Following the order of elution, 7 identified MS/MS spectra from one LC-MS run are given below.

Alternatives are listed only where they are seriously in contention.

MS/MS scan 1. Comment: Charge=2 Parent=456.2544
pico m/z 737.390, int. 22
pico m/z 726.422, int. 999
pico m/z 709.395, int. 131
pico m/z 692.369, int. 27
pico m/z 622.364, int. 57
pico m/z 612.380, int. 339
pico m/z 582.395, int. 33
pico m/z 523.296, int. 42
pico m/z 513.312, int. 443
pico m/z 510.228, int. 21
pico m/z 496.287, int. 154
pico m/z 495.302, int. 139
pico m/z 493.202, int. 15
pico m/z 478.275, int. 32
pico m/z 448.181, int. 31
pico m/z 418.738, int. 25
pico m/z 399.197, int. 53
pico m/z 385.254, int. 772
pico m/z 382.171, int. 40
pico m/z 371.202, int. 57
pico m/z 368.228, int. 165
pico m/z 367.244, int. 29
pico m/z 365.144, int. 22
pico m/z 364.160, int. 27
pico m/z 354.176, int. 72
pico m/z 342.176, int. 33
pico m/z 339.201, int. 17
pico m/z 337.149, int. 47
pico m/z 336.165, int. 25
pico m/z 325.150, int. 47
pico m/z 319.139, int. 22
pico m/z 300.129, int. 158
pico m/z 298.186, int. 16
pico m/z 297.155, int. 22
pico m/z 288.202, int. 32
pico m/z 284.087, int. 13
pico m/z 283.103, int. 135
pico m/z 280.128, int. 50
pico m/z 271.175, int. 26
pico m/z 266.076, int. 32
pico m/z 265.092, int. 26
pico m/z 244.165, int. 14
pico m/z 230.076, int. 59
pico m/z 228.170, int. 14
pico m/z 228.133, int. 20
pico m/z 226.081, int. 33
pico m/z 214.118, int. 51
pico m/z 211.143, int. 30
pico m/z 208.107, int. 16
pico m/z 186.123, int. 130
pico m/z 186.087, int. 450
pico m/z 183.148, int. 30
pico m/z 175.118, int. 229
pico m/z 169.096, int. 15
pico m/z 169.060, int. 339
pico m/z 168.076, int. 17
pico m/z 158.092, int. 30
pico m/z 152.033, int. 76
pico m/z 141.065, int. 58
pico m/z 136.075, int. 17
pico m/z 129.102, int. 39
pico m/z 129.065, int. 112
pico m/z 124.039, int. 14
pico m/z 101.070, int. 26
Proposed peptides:
- GQNVQPIR | 0.99
Ion assignments: [(726.422, "y6"), (385.254, "y3"), (186.087, "b2"), (513.312, "y4"), (612.380, "y5"), (169.060, "b2-17"), (175.118, "y1"), (368.228, "y3-17"), (300.129, "b3"), (496.287, "y4-17"), (495.302, "y4-18"), (283.103, "b3-17"), (709.395, "y6-17"), (186.123, "int. NV-28"), (371.202, "a4"), (399.197, "b4"), (214.118, "int. NV"), (382.171, "b4-17"), (342.176, "int. QNV"), (288.202, "y2"), (183.148, "int. PI-28"), (211.143, "int. PI"), (158.092, "a2"), (367.244, "y3-18"), (271.175, "y2-17"), (101.070, "imm(Q)"), (737.390, "b7"), (510.228, "b5-17"), (228.133, "int. VQ"), (168.076, "b2-18"), (339.201, "int. QPI")]

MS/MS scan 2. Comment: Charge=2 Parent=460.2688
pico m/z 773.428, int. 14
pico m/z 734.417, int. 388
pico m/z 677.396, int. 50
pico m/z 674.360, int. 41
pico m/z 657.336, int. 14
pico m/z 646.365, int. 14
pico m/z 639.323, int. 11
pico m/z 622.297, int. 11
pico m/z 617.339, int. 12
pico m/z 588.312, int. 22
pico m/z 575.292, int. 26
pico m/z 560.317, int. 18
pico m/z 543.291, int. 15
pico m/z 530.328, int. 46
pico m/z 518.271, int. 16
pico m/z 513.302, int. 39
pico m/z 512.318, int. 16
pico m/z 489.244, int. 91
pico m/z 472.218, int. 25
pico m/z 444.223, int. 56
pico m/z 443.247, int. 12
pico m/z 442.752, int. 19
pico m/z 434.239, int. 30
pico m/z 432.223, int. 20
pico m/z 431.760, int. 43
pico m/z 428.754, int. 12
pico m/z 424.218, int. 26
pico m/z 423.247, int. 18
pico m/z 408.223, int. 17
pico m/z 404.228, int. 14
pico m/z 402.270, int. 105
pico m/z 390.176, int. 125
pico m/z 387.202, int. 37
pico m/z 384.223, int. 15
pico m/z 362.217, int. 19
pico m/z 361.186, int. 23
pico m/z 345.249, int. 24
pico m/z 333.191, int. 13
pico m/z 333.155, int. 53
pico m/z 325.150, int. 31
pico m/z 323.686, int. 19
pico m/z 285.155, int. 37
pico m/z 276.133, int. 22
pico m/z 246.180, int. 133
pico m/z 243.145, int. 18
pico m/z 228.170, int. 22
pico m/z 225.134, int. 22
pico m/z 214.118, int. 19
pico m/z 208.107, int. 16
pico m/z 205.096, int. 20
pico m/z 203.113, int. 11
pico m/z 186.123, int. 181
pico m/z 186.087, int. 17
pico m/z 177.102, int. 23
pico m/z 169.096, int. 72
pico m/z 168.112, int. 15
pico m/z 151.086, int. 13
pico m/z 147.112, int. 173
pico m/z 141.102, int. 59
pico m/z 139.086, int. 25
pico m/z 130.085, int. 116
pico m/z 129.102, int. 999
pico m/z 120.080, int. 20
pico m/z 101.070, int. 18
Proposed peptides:
- GKGFQGVVK | 0.99
Ion assignments: [(129.102, "y1-18"), (734.417, "y7"), (186.123, "b2"), (147.112, "y1"), (246.180, "y2"), (390.176, "int. GFQG"), (130.085, "y1-17"), (402.270, "y4"), (169.096, "b2-17"), (333.155, "int. GFQ"), (677.396, "y6"), (530.328, "y5"), (431.760, "y8^2"), (674.360, "b7"), (513.302, "y5-17"), (285.155, "int. QGV"), (575.292, "b6"), (345.249, "y3"), (177.102, "int. GF-28"), (228.170, "y2-18"), (225.134, "b3-18"), (276.133, "int. FQ"), (120.080, "imm(F)"), (205.096, "int. GF"), (432.223, "int. FQGV"), (423.247, "y8-17^2"), (243.145, "b3"), (101.070, "imm(Q)"), (186.087, "int. QG"), (518.271, "b5"), (384.223, "int. QGVV"), (168.112, "b2-18"), (657.336, "b7-17"), (646.365, "a7"), (773.428, "b8"), (333.191, "int. KGF")]

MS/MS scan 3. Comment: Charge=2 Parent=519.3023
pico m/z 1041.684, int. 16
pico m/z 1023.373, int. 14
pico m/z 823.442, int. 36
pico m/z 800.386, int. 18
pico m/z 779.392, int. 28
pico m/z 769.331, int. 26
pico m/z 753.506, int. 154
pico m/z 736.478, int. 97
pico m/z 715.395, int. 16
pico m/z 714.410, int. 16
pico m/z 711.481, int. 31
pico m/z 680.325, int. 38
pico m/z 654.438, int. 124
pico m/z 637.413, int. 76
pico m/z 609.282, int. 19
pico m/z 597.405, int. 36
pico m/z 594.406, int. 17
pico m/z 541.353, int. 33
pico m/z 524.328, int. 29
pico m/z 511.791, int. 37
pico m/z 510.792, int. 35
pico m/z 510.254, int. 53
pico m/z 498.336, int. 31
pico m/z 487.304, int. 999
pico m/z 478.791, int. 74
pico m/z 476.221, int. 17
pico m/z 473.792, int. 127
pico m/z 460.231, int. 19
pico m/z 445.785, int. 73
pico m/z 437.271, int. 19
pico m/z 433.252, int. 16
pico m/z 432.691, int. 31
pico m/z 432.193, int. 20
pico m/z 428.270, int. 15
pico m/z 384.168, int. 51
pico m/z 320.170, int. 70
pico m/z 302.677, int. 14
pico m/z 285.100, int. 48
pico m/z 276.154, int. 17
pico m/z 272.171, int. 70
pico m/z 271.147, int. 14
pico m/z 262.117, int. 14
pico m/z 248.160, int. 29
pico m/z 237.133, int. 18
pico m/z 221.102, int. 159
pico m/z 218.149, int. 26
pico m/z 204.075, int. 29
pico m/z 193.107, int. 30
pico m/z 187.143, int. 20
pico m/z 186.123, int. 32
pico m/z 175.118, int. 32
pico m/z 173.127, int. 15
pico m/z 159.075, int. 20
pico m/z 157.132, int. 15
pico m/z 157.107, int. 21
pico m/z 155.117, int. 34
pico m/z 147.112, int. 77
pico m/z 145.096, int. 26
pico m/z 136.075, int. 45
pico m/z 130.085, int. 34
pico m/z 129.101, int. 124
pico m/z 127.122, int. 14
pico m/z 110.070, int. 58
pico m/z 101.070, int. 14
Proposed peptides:
- M[Oxidation]HVIIRPR | 0.99
Ion assignments: [(487.304, "prec-64^2"), (221.102, "b2-64"), (753.506, "y6"), (654.438, "y5"), (736.478, "y6-17"), (637.413, "y5-17"), (445.785, "y7^2"), (272.171, "y2"), (320.170, "b3-64"), (110.070, "imm(H)"), (384.168, "b3"), (285.100, "b2"), (510.792, "prec-17^2"), (541.353, "y4"), (175.118, "y1"), (524.328, "y4-17"), (157.107, "y1-18"), (437.271, "y7-17^2"), (433.252, "b4-64"), (428.270, "y3")]

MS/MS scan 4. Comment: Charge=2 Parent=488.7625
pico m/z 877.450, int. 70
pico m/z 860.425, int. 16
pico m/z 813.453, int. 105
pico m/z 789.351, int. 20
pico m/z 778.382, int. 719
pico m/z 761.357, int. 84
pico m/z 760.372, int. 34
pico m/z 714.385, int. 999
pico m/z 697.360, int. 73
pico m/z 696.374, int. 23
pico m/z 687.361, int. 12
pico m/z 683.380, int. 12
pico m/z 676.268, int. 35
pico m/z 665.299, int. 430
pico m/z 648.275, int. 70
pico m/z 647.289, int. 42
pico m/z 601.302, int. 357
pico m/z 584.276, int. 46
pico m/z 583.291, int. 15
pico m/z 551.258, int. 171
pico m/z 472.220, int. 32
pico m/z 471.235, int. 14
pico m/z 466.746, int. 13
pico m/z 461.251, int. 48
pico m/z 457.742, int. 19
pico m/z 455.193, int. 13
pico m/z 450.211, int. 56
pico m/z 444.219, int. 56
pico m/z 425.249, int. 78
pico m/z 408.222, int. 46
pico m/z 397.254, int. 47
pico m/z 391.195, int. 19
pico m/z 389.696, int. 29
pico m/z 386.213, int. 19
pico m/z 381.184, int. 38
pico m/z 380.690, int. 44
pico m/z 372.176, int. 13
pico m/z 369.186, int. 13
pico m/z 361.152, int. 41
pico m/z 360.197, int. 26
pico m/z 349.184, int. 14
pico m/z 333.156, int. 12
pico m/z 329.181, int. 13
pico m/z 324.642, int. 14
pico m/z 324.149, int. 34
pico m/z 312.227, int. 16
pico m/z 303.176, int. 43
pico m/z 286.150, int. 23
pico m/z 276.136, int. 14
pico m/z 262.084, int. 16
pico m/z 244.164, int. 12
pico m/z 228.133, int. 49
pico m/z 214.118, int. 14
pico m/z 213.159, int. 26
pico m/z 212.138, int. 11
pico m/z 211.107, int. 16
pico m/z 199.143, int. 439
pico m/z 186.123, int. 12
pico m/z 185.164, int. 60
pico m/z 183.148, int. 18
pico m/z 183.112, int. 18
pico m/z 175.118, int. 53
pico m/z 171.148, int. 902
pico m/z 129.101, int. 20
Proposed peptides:
- VVLNTM[Oxidation]QR | 0.99
Ion assignments: [(714.385, "y6-64"), (171.148, "a2"), (778.382, "y6"), (199.143, "b2"), (665.299, "y5"), (601.302, "y5-64"), (551.258, "y4"), (813.453, "y7-64"), (761.357, "y6-17"), (877.450, "y7"), (648.275, "y5-17"), (185.164, "int. VL-28"), (450.211, "y3"), (175.118, "y1"), (228.133, "int. LN"), (380.690, "y6-18^2"), (303.176, "y2"), (647.289, "y5-18"), (381.184, "y6-17^2"), (324.149, "y5-18^2"), (760.372, "y6-18"), (389.696, "y6^2"), (213.159, "int. VL"), (286.150, "y2-17"), (386.213, "y3-64"), (860.425, "y7-17"), (312.227, "b3"), (276.136, "y4^2"), (324.642, "y5-17^2"), (329.181, "int. LNT"), (333.156, "y5^2")]

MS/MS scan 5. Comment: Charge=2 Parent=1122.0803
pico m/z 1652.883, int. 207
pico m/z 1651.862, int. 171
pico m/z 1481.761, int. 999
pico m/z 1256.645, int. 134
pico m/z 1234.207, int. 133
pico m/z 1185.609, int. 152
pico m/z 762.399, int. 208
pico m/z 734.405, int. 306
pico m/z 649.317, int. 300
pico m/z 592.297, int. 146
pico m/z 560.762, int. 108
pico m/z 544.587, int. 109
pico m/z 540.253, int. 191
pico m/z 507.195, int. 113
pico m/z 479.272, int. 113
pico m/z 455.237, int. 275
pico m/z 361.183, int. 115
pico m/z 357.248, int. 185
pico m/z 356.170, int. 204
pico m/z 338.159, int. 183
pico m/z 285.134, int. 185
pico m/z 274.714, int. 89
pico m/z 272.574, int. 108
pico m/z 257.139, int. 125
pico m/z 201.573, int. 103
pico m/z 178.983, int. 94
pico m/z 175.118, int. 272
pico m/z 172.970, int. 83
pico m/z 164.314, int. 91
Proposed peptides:
- HFAVHGIPQAGGNSSPILVGER | 0.90
Ion assignments: [(1481.761, "y15"), (734.405, "a7"), (649.317, "b6"), (455.237, "b4"), (175.118, "y1"), (762.399, "b7"), (356.170, "b3"), (285.134, "b2"), (338.159, "b3-18"), (1651.862, "y17"), (1185.609, "y12"), (592.297, "b5"), (1256.645, "y13"), (257.139, "a2"), (361.183, "y3")]

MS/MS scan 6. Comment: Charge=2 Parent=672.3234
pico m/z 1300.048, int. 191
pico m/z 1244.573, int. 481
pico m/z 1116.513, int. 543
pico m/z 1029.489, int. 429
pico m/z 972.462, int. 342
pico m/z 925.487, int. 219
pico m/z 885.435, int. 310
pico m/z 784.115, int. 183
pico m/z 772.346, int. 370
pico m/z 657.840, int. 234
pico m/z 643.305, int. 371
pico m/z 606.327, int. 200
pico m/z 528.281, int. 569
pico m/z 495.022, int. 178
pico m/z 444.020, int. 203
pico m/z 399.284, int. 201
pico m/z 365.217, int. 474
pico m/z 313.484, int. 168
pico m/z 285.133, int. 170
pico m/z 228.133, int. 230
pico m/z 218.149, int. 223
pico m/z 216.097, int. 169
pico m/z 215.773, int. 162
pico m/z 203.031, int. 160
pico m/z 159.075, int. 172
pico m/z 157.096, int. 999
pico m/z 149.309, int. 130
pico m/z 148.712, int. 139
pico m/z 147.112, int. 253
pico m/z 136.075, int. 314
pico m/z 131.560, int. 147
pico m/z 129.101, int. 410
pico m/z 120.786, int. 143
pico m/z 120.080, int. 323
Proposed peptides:
- VGASGSLEDYFAK | 0.99
Ion assignments: [(157.096, "b2"), (528.281, "y4"), (1116.513, "y10"), (1244.573, "y12"), (365.217, "y3"), (1029.489, "y9"), (129.101, "a2"), (643.305, "y5"), (772.346, "y6"), (972.462, "y8"), (120.080, "imm(F)"), (136.075, "imm(Y)"), (885.435, "y7"), (147.112, "y1"), (228.133, "b3"), (218.149, "y2"), (159.075, "int. AS"), (216.097, "int. GAS")]

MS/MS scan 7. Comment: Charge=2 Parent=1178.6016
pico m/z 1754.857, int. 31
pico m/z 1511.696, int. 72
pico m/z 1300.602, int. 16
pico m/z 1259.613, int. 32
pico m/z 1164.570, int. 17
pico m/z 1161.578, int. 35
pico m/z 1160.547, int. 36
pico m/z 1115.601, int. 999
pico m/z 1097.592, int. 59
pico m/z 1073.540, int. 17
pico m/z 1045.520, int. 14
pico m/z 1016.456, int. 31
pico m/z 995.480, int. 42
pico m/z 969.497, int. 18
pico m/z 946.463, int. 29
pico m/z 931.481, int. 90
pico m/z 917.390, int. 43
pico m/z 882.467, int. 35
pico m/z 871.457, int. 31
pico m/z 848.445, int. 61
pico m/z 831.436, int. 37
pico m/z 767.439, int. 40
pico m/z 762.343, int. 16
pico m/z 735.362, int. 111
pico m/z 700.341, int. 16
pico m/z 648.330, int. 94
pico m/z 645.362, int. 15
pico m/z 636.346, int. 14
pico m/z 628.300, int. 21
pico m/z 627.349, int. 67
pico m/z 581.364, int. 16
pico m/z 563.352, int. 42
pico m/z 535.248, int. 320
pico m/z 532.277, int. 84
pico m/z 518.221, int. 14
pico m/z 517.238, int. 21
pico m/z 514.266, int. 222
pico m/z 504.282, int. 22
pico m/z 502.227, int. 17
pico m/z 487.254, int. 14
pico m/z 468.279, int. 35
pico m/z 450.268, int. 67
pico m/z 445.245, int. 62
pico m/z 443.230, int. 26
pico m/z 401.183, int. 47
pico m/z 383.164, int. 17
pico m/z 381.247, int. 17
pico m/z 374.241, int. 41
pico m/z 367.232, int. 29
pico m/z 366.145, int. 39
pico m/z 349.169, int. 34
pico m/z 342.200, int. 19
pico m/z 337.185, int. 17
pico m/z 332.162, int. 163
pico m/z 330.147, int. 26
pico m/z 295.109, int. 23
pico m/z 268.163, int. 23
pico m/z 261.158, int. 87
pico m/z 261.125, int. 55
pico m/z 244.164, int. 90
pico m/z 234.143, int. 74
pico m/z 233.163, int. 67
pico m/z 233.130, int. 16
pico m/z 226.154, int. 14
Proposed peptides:
- FILLDPNGNIVSSDATRPSDPK | 0.90
Ion assignments: [(735.362, "y14-17^2"), (244.164, "y2"), (261.158, "b2"), (233.163, "a2"), (1097.592, "b10"), (374.241, "b3"), (1160.547, "y11"), (1259.613, "y12"), (1754.857, "y17"), (871.457, "y8"), (226.154, "y2-18")]

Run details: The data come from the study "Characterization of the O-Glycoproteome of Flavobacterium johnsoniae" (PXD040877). Taxonomy: Flavobacterium johnsoniae UW101. The sample: strain: UW101; material: soluble fraction; extract: SDS-PAGE gel bands, trypsin digest. The proteins underwent trypsin digestion. The data come from Orbitrap Fusion Lumos.